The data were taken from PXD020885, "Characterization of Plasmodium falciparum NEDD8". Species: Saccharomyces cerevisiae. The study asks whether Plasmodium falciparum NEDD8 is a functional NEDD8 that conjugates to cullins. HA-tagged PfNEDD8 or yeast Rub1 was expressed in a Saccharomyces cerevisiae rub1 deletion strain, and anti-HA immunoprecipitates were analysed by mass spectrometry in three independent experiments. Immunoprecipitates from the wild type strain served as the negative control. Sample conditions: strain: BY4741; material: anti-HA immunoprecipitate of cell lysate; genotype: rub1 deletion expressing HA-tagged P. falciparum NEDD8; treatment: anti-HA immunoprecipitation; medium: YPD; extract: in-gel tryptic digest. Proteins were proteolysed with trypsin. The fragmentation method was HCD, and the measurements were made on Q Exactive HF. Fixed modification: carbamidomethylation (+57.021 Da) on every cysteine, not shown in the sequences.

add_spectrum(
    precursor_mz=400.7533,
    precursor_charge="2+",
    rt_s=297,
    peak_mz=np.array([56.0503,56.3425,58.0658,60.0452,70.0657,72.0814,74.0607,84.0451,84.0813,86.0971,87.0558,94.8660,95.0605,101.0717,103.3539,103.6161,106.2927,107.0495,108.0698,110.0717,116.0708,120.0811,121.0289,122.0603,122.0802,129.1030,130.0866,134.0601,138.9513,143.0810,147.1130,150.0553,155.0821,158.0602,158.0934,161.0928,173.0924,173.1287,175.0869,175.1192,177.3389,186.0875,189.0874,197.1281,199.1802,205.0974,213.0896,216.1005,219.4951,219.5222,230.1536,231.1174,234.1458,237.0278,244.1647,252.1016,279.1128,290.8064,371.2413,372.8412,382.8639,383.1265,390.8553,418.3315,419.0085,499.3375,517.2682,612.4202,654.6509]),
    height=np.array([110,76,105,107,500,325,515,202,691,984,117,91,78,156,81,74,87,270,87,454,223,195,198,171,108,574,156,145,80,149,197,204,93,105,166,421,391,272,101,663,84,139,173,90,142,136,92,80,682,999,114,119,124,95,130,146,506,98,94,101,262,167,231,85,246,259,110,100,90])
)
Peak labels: y1 +K at 147.11, y2 +P at 244.16, y4 +VR at 499.34, y5 +L at 612.42, b2 +TS at 189.09, y1-H2O at 129.10, y1-NH3 at 130.09, a1 at 74.06, a2 at 161.09, immonium S at 60.05, immonium P at 70.07, immonium V at 72.08, immonium K-NH3 at 84.08, immonium L/I at 86.10
Top candidate: TSLVRPK [75%]; else other [25%]
Observed mass: 799.492 Da